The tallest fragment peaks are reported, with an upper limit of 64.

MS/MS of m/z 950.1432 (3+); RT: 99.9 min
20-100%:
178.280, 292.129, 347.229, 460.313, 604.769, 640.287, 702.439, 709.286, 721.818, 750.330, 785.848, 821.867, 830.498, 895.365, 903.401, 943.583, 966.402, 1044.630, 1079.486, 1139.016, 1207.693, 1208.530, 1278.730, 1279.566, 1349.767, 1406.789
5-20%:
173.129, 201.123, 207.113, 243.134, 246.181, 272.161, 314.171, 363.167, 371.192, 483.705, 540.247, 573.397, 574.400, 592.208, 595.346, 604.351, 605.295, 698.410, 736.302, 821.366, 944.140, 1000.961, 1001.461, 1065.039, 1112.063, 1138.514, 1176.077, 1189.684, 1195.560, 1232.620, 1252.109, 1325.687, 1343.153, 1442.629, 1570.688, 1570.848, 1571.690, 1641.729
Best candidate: FGEM(ox)EVWALEAYGAAYTLQEILTVK
Confidence in the match: high
PTMs: oxidation on M4; Formula: C132H198N28O40S; Explained intensity: 62%; Cleavages seen: 18 of 24; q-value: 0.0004; Stretches of unproven order: F1-V6, V24-K25
Peak labels: int(TV-CO) (173.129); int(TV) (201.123); int(LE) (243.134); y2+ (246.181); int(AYG) (292.129); int(ALE) (314.171); y3+ (347.229); int(AYGA) (363.167); int(LQE) (371.192); y4+ (460.313); y5+ (573.397); b5-H2O+ (592.208); y10-H2O++ (595.346); y10++ (604.351); y6+ (702.439); b6+ (709.286); y7+ (830.498); b7+ (895.365); y8+ (943.583); precursor-H2O+++ (944.140); b8+ (966.402); y9+ (1044.630); b9+ (1079.486); y10-H2O+ (1189.684); y10+ (1207.693); b10+ (1208.530); y11+ (1278.730); b11+ (1279.566); y12+ (1349.767); y13+ (1406.789); b12+ (1442.629); b14+ (1570.688); b14+ 13C (1571.690); b15+ (1641.729)

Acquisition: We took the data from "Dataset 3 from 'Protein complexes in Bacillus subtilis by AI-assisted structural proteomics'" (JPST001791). Species sampled: Bacillus subtilis subsp. subtilis str. 168. Recorded for this sample: strain: 168; material: cells, soluble proteome; treatment: in-cell crosslinking with DSSO; extract: crosslinked peptides enriched by cation exchange and size exclusion chromatography. Proteins were proteolysed with trypsin. Instrument for these spectra: Orbitrap Fusion Lumos.